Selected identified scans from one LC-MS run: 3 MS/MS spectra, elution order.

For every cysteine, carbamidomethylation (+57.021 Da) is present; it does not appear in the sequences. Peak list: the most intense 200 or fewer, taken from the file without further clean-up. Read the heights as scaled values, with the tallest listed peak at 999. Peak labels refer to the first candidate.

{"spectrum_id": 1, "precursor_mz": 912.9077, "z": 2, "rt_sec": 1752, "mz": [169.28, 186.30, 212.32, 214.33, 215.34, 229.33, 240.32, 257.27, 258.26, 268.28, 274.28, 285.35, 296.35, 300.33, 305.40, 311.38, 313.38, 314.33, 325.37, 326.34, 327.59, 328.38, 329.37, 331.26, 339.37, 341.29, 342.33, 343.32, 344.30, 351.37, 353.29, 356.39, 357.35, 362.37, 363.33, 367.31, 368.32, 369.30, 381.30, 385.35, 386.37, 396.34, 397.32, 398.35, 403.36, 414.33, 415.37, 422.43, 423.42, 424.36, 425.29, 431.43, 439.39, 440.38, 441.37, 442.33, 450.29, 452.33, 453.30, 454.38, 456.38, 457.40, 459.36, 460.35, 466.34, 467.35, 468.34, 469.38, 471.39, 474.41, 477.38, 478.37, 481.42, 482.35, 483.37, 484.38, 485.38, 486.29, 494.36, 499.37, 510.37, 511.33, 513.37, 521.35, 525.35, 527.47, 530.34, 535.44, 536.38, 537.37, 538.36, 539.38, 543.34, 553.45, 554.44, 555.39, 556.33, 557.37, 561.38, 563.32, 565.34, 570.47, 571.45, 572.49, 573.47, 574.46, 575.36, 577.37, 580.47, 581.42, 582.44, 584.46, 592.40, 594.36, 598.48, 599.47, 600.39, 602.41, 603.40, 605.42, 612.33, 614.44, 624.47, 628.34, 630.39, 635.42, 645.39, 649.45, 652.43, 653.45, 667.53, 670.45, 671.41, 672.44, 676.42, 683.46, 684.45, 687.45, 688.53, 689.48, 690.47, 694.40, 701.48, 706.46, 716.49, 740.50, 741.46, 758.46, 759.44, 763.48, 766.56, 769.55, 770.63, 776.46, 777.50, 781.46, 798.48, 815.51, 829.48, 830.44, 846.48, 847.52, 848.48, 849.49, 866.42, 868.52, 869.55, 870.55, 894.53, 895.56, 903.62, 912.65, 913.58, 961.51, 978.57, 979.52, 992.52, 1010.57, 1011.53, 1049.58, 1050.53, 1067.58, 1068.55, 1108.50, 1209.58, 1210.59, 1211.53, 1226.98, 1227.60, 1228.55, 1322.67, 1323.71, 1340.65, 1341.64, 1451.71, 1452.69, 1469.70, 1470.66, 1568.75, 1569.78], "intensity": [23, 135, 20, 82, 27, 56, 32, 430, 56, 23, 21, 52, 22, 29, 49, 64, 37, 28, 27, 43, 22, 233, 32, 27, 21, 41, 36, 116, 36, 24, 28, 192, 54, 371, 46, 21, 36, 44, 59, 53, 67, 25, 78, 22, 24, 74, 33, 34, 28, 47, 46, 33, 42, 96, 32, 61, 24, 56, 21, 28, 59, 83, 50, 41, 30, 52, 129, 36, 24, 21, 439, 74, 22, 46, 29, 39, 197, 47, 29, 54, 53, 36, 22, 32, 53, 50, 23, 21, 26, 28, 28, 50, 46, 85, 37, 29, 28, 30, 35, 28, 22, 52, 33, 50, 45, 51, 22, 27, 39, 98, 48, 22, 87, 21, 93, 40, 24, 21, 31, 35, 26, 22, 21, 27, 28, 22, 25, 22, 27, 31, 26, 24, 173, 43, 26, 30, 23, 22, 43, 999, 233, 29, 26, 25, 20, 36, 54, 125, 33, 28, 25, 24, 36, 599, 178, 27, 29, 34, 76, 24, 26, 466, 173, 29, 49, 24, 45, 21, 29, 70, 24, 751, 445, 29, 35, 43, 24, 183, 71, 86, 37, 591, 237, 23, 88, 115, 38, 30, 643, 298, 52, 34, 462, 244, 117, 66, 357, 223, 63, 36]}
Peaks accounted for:
* 305.40 = y3 +GTK
* 362.37 = y4 +G
* 477.38 = y5 +N[Deamidated]
* 592.40 = y6 +D
* 689.48 = y7 +P
* 776.46 = y8 +S
* 847.52 = y9 +A
* 1010.57 = y10 +Y
* 1067.58 = y11 +G
* 1227.60 = y12 +C
* 1340.65 = y13 +L
* 1469.70 = y14 +E
* 257.27 = b3 +AAN
* 356.39 = b4 +V
* 485.38 = b5 +E
* 598.48 = b6 +L
* 758.46 = b7 +C
* 815.51 = b8 +G
* 978.57 = b9 +Y
* 1049.58 = b10 +A
* 459.36 = y5-H2O
* 829.48 = y9-H2O
* 992.52 = y10-H2O
* 1209.58 = y12-H2O
* 1210.59 = y12-NH3
* 1322.67 = y13-H2O
* 1451.71 = y14-H2O
* 240.32 = b3-NH3
* 339.37 = b4-NH3
* 467.35 = b5-H2O
* 468.34 = b5-NH3
* 580.47 = b6-H2O
* 581.42 = b6-NH3
* 740.50 = b7-H2O
* 741.46 = b7-NH3
* 798.48 = b8-NH3
* 961.51 = b9-NH3
* 229.33 = a3
* 328.38 = a4
* 457.40 = a5
* 570.47 = a6
* 357.35 = b4 M+1
* 363.33 = y4 M+1
* 469.38 = b5-NH3 M+1
* 478.37 = y5 M+1
* 486.29 = b5 M+1
* 582.44 = b6-NH3 M+1
* 599.47 = b6 M+1
* 690.47 = y7 M+1
* 777.50 = y8 M+1
* 848.48 = y9 M+1
* 1011.53 = y10 M+1
* 1068.55 = y11 M+1
* 1211.53 = y12-NH3 M+1
* 1228.55 = y12 M+1
* 1341.64 = y13 M+1
* 1470.66 = y14 M+1
Proposed sequence: AANVELCGYASPDN[Deamidated]GGTK
Chance of being right: 98%
Molecular formula: C75H117N21O30S
Share of listed intensity explained: 61%
Cleavages seen: 13 of 17

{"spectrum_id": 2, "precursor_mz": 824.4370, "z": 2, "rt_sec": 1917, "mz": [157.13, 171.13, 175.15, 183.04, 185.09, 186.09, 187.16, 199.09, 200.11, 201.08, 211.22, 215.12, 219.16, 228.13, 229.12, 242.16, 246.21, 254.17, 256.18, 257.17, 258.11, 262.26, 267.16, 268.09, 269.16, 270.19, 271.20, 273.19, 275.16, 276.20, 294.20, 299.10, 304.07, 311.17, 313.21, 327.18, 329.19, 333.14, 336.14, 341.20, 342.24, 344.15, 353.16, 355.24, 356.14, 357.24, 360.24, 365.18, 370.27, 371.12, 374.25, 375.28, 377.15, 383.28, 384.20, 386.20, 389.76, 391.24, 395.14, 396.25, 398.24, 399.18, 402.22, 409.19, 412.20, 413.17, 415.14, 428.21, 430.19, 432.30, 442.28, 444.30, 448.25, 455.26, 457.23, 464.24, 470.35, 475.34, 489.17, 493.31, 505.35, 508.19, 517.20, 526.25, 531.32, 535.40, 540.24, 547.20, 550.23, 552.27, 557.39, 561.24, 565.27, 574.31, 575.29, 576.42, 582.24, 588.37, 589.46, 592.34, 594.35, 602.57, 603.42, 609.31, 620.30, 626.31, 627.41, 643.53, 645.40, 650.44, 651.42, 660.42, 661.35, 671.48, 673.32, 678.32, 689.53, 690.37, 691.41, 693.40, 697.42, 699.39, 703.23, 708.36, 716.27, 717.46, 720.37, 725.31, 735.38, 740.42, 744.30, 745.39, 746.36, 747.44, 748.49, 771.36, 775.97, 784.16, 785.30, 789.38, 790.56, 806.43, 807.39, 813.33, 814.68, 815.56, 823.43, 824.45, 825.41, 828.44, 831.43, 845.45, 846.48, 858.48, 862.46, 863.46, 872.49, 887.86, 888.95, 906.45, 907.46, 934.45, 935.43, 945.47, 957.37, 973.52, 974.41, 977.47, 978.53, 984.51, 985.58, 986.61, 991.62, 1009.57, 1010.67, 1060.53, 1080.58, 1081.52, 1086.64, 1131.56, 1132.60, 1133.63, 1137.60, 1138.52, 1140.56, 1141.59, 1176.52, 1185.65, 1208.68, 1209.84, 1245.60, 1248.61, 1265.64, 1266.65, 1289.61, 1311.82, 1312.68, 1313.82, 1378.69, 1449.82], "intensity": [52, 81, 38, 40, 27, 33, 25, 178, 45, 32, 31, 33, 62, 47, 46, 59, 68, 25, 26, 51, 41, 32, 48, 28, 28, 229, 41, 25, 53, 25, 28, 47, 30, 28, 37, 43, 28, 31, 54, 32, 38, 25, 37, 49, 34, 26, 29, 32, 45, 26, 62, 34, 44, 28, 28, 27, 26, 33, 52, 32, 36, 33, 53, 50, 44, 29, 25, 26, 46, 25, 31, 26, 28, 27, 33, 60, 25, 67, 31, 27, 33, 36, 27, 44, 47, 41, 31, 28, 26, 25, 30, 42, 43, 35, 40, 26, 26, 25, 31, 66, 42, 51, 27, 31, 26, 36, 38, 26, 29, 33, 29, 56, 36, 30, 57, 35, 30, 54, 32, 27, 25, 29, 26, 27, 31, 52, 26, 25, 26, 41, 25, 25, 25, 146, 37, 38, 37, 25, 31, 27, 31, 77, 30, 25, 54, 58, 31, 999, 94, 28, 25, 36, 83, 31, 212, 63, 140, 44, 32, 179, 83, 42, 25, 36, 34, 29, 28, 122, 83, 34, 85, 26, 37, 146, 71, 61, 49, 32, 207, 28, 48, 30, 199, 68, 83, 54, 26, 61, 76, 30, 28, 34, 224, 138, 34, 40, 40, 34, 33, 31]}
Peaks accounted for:
* 275.16 = y2 +QK
* 374.25 = y3 +V
* 475.34 = y4 +T
* 576.42 = y5 +T
* 690.37 = y6 +N
* 747.44 = y7 +G
* 862.46 = y8 +N[Deamidated]
* 1009.57 = y9 +F
* 1080.58 = y10 +A
* 1137.60 = y11 +G
* 1208.68 = y12 +A
* 1265.64 = y13 +G
* 1378.69 = y14 +I
* 1449.82 = y15 +A
* 199.09 = b2 +VV
* 270.19 = b3 +A
* 383.28 = b4 +I
* 257.17 = y2-H2O
* 493.31 = b6-H2O
* 171.13 = a2
* 242.16 = a3
* 815.56 = p-H2O++
* 748.49 = y7 M+1
* 863.46 = y8 M+1
* 1010.67 = y9 M+1
* 1081.52 = y10 M+1
* 1138.52 = y11 M+1
* 1209.84 = y12 M+1
* 1266.65 = y13 M+1
Proposed sequence: VVAIGAGAFN[Deamidated]GNTTVQK
Chance of being right: 98%
Molecular formula: C72H118N20O24
Share of listed intensity explained: 24%
Cleavages seen: 14 of 16

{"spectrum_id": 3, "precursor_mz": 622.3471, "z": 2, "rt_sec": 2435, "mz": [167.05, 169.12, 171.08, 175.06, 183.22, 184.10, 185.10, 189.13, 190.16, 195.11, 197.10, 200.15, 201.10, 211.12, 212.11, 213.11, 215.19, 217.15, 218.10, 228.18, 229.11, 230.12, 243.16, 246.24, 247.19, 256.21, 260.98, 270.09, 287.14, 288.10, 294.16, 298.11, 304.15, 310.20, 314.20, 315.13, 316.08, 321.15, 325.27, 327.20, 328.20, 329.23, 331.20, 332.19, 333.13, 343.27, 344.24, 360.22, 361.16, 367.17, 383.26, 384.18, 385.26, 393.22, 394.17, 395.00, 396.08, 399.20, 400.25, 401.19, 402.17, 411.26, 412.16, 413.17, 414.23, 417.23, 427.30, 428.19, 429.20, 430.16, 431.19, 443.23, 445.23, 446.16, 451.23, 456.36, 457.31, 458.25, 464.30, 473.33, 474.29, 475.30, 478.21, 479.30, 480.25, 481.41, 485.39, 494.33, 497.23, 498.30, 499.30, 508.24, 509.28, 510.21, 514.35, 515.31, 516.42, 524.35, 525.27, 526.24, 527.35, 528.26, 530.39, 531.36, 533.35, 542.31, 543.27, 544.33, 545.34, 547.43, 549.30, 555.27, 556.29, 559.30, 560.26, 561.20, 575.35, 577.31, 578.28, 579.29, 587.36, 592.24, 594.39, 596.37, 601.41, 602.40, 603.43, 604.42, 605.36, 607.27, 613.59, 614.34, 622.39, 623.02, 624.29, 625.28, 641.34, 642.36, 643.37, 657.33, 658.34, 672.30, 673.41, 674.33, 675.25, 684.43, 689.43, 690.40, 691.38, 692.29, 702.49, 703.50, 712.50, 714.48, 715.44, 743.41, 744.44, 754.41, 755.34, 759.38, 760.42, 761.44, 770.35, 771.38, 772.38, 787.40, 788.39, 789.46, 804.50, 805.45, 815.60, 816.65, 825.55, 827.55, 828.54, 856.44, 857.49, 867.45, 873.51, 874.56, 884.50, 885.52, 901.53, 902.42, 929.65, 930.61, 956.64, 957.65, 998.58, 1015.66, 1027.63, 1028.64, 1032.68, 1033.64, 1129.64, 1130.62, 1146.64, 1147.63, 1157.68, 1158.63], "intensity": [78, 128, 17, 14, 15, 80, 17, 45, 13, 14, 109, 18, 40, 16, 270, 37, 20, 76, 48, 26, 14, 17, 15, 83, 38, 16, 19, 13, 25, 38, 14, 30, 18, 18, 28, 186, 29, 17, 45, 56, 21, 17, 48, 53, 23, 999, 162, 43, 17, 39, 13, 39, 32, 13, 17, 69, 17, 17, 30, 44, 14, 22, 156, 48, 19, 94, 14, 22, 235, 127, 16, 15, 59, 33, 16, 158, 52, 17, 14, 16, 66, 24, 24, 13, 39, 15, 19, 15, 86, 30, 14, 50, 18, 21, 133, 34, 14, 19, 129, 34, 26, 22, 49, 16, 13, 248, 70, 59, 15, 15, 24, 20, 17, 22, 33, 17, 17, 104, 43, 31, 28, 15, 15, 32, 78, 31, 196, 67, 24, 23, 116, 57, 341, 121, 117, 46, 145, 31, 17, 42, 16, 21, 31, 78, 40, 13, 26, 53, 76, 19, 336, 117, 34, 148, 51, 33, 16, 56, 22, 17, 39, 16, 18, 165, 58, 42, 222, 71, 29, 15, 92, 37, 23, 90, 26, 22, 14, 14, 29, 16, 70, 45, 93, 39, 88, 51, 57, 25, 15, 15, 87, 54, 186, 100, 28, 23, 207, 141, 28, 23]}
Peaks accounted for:
* 601.41 = y5
* 956.64 = y8 +EIL
* 1027.63 = y9 +A
* 514.35 = y9++
* 217.15 = b2 +SE
* 288.10 = b3 +A
* 189.13 = a2
* 417.23 = y3 or b4
* 714.48 = y6 or b7
* 827.55 = y7 or b8
* 613.59 = p-H2O++
* 602.40 = y5 M+1
* 957.65 = y8 M+1
* 1028.64 = y9 M+1
Proposed sequence: SEAEILALLER
Chance of being right: 85%
Molecular formula: C54H94N14O19
Share of listed intensity explained: 9%
Cleavages seen: 3 of 10

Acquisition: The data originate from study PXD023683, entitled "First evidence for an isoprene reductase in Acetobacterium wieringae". Recorded for this sample: organism: enrichment culture (Acetobacterium wieringae and Comamonas sp.); material: cells; medium: H2/bicarbonate minimal medium; treatment: isoprene; time: 10 days. Proteolysis: trypsin. Recorded with HCD fragmentation (instrument: Orbitrap Fusion Lumos). Fragment m/z values are accurate only to about 0.5.